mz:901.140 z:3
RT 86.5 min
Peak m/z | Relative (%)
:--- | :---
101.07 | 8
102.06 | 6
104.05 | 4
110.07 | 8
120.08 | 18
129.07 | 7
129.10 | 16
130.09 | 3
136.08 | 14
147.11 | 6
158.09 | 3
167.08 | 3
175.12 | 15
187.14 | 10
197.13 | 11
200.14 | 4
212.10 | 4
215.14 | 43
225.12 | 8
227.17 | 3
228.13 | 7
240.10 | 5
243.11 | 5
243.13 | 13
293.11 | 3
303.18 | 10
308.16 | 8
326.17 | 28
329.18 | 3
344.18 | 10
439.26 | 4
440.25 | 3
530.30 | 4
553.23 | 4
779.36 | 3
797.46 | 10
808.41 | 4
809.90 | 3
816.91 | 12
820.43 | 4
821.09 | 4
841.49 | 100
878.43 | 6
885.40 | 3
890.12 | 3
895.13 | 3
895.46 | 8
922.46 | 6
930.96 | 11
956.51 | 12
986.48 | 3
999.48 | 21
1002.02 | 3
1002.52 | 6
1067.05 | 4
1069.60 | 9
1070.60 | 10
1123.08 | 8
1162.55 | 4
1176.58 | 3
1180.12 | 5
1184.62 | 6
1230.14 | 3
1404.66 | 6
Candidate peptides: {"EITINQSLLAPLSVDIDPTIQQVR + a calcium ion in place of two protons (+37.947 Da) (site open)": "40%"}
Neutral mass: 2700.398 Da
Fragment assignments:
841.49	y7
215.14	a2
326.17	b3-18
175.12	y1
243.13	b2
956.51	y8
344.18	b3
1070.60	y9 M+1
1069.60	y9
1123.08	y20^2+
101.07	Imm-Q
895.46	precursor-17^3+
225.12	b2-18
228.13	int. IN
1002.52	y18^2+ M+1
102.06	a1
243.11	int. NQ
439.26	b4-18
200.14	int. IN-28
530.30	y4
820.43	y22^3+
809.90	y14^2+
158.09	y1-17
329.18	int. TIN
227.17	int. LL
895.13	precursor-18^3+
1230.14	y22^2+
1002.02	y18^2+
440.25	int. PTIQ

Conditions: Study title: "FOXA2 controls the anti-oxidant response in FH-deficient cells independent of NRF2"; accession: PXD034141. Sample origin: Mus musculus. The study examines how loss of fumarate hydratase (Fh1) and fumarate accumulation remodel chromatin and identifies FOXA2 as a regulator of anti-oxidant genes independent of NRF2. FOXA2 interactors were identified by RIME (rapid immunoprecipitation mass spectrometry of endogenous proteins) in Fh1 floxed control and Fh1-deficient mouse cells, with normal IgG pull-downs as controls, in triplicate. Experimental condition: strain: Fh1-/- clone 1 cell line; material: cells; genotype: Fh1 knockout; time: 48 hours culture; extract: RIME immunoprecipitation, on-bead tryptic digest. Digestion was done with trypsin. The instrument was Q Exactive HF, and the fragmentation method was HCD.